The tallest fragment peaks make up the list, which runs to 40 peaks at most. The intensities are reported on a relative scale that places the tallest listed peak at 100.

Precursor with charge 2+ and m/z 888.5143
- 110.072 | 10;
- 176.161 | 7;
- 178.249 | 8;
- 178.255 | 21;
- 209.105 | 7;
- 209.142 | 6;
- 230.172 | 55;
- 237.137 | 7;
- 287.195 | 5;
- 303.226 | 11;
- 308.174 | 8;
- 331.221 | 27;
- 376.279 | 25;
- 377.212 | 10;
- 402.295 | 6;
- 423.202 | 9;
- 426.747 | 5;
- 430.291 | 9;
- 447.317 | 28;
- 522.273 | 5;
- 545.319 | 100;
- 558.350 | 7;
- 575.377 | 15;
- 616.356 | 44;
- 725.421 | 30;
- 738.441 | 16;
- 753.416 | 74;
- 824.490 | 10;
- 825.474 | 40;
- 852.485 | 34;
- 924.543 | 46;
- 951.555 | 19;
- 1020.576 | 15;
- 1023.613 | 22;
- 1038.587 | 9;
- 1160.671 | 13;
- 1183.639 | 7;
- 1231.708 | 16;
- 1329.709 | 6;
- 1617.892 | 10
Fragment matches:
376.279: y1
447.317: y2
575.377: y3
738.441: y4
825.474: y5
924.543: y6
1023.613: y7
1160.671: y8
1231.708: y9
331.221: b1
430.291: b2
545.319: b3
616.356: b4
753.416: b5
852.485: b6
426.747: b6 2+
951.555: b7
1038.587: b8
1329.709: b10
558.350: y3-NH3
1020.576: b8-H2O
1183.639: b9-H2O
303.226: a1
402.295: a2
725.421: a5
824.490: a6
209.105: int AH
209.142: int HV-CO
237.137: int HV
308.174: int AHV
423.202: int VDAH
110.072: imm(H)
230.172: tag ion
Match: (tmt)-TVDAHVVSYQAK(tmt)
Match probability: 99%
Alternative assignments: none
Formula: C74[13C]8H132N18[15N]2O23; Theoretical neutral mass: 1774.9983 Da; Precursor mass error: +8.8 ppm; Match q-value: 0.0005; Organism: Desulfitobacterium hafniense

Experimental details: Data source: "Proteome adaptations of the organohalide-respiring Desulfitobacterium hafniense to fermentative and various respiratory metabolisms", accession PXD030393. The sample was obtained from Desulfitobacterium hafniense DCB-2. Sample conditions: strain: DCB-2; material: cells; extract: OFF-Gel peptide fraction; fraction: 09. The digest was prepared with trypsin. Fragmentation was carried out by HCD, with Orbitrap Fusion Lumos as the instrument.